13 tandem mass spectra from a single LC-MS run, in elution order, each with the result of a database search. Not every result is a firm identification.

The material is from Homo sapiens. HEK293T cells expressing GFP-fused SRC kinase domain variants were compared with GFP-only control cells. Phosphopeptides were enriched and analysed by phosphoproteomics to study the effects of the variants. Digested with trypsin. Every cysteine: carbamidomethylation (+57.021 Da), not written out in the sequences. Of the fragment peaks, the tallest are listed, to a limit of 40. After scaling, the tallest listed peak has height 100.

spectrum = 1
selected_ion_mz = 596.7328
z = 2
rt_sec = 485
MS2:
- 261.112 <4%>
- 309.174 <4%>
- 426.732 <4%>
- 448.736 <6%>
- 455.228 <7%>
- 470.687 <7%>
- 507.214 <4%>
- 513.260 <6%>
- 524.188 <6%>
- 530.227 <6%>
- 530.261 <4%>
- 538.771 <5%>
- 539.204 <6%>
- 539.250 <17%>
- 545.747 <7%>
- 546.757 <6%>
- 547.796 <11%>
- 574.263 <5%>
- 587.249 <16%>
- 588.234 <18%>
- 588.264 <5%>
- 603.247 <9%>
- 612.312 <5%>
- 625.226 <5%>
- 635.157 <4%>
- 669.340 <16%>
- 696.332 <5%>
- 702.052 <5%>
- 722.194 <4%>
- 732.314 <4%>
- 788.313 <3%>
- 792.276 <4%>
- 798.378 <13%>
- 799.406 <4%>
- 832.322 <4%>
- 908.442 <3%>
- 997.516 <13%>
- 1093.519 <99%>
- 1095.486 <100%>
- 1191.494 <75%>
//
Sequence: no reliable match
Neutral mass: 1191.451 Da

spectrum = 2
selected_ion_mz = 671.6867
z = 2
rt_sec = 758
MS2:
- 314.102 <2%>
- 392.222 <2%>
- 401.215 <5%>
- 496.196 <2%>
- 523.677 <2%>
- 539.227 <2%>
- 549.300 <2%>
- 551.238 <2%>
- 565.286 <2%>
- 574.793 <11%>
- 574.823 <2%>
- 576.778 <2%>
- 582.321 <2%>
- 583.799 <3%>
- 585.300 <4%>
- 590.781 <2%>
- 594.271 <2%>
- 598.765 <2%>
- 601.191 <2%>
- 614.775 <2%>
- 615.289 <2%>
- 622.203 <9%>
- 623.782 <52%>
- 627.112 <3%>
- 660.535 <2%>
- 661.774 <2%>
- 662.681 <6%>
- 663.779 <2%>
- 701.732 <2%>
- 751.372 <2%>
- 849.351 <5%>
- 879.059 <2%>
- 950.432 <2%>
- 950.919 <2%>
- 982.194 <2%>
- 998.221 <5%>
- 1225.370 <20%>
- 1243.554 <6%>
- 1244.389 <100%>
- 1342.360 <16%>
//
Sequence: not identified
Neutral mass: 1341.359 Da

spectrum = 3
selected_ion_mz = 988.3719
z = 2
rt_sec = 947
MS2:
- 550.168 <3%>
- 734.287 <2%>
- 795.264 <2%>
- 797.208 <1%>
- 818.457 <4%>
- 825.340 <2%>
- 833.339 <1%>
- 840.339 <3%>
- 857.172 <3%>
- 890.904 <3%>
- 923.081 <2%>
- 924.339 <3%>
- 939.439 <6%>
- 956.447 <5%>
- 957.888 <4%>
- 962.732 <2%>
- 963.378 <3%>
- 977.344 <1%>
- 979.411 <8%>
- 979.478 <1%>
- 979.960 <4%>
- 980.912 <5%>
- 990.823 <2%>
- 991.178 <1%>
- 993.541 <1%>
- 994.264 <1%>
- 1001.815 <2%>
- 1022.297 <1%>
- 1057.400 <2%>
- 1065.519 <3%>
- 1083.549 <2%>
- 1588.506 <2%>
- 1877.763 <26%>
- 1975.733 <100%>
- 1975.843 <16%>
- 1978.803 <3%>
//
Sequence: no peptide assigned
Neutral mass: 1974.729 Da

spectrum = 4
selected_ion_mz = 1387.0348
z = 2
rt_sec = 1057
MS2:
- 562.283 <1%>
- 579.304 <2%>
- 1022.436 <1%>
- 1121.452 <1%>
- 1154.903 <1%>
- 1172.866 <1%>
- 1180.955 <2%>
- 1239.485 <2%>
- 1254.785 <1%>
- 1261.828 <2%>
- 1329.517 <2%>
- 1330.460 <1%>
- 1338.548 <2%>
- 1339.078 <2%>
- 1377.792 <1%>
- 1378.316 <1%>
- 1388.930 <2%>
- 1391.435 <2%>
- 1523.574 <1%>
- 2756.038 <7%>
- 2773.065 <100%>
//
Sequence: QPAT(+79.97)PTAAESSEGEGEEGDDGGETESR, probability 30%; QPATPTAAESS(+79.97)EGEGEEGDDGGETESR, probability 10%; QPATPTAAES(+79.97)SEGEGEEGDDGGETESR, probability 10%; QPATPT(+79.97)AAESSEGEGEEGDDGGETESR, probability 5%
The site of the modification is ambiguous.
Neutral mass: 2772.055 Da
Fragment matches, taking the likeliest candidate:
1523.574	y15
1121.452	b11
2773.065	prec

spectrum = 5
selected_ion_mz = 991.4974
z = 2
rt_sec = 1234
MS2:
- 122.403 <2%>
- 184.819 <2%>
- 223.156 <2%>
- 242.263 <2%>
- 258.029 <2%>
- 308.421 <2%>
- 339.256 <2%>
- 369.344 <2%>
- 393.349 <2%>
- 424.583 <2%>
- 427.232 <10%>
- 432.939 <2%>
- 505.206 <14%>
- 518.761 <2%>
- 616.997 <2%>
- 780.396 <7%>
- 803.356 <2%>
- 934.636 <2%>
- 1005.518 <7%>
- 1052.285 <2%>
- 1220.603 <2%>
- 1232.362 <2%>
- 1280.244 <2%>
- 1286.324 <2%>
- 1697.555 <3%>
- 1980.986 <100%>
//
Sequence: unknown
Neutral mass: 1980.980 Da

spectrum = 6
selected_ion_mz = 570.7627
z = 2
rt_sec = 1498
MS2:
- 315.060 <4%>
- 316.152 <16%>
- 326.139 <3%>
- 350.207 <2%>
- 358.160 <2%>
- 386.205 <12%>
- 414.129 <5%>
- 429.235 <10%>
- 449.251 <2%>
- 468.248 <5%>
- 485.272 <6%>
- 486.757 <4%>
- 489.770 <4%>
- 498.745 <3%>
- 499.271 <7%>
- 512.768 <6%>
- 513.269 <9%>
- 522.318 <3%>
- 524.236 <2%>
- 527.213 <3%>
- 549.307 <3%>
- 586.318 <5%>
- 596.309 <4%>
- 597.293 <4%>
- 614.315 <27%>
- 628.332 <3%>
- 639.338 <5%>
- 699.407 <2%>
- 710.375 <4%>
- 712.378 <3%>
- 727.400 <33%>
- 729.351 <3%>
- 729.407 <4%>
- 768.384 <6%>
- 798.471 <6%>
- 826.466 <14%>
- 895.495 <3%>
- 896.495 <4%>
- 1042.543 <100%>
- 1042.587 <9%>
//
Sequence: unassigned
Neutral mass: 1139.511 Da

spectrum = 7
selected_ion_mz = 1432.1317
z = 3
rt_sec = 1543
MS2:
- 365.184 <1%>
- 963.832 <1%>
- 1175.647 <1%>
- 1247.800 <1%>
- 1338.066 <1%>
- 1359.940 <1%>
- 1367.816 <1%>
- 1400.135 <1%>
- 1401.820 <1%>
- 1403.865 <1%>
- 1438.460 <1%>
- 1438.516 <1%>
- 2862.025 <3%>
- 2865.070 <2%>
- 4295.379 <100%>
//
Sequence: no confident match
Neutral mass: 4293.373 Da

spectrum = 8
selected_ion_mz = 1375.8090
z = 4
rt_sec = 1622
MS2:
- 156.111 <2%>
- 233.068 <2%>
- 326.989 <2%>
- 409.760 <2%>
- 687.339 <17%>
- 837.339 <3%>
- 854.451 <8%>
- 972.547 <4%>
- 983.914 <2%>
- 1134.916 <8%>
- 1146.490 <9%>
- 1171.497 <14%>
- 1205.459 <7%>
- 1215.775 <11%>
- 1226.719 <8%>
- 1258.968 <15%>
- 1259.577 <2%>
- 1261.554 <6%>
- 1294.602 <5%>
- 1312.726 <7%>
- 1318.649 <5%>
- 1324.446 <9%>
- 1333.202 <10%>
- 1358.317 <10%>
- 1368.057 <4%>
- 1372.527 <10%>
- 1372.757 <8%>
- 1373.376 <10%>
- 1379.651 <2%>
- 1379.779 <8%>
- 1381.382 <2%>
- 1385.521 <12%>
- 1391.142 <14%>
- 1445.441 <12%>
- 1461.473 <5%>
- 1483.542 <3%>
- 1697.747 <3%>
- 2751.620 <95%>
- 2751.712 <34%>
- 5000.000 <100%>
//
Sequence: no confident match
Neutral mass: 5499.207 Da

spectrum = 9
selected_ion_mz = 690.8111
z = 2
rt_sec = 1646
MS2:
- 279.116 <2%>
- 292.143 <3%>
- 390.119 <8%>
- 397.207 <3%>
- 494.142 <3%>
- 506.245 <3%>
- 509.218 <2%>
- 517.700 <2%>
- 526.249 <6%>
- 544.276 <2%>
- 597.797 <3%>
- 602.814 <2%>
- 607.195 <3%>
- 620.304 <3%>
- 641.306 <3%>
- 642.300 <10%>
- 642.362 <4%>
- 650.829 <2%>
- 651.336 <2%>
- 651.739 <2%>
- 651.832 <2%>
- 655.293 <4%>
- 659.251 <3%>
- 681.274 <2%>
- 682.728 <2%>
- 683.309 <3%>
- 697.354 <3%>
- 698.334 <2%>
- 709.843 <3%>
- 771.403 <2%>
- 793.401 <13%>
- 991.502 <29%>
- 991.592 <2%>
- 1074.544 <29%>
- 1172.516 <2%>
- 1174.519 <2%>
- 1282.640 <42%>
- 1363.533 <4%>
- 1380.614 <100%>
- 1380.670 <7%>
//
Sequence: no reliable match
Neutral mass: 1379.608 Da

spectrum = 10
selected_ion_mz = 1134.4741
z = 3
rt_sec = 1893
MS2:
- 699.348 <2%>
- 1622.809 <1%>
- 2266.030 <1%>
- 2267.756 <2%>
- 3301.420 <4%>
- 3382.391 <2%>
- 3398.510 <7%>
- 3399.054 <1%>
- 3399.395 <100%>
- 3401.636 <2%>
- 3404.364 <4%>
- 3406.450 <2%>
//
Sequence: none found
Neutral mass: 3400.400 Da

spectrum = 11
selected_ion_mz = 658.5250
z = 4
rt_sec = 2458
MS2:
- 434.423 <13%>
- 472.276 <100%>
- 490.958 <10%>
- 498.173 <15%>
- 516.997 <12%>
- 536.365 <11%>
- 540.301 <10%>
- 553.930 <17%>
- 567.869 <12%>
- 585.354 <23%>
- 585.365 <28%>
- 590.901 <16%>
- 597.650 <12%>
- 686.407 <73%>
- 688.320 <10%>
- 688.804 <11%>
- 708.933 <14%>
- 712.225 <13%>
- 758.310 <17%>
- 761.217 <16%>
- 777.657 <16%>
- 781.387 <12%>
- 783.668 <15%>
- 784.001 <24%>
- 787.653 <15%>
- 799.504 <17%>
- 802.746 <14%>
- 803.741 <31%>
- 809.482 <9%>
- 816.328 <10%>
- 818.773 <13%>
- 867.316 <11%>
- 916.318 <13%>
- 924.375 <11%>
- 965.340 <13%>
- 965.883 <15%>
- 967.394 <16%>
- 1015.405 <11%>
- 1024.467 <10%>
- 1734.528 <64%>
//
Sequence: unknown
Neutral mass: 2630.071 Da

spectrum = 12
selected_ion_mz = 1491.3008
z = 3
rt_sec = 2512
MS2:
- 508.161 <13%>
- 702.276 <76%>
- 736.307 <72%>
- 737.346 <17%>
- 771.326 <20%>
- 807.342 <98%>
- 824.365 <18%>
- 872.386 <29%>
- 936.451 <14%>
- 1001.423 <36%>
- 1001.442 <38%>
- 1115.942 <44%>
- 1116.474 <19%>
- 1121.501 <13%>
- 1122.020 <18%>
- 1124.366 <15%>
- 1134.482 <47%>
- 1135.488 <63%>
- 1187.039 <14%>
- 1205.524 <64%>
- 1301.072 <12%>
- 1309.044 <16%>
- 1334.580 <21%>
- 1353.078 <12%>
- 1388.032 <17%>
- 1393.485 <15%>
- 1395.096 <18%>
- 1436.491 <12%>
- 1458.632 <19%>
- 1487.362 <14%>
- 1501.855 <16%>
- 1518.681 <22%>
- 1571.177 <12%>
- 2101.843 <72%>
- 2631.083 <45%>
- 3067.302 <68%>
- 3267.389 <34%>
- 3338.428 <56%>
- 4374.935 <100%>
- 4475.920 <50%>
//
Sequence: no reliable match
Neutral mass: 4470.881 Da

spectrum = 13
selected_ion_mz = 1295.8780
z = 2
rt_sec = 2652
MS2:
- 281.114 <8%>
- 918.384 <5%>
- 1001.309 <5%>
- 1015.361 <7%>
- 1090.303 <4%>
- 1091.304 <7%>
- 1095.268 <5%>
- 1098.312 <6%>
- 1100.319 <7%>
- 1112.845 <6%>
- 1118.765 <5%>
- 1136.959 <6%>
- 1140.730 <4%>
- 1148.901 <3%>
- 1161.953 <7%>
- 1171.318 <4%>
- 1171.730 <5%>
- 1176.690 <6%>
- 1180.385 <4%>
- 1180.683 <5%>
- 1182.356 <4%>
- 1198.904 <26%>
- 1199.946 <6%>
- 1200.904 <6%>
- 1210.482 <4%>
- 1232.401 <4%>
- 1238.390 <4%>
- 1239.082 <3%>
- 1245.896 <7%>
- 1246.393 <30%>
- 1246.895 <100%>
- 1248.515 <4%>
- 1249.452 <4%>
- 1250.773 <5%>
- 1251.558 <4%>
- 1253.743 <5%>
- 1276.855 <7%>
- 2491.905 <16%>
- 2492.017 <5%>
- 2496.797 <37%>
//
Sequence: none found
Neutral mass: 2589.741 Da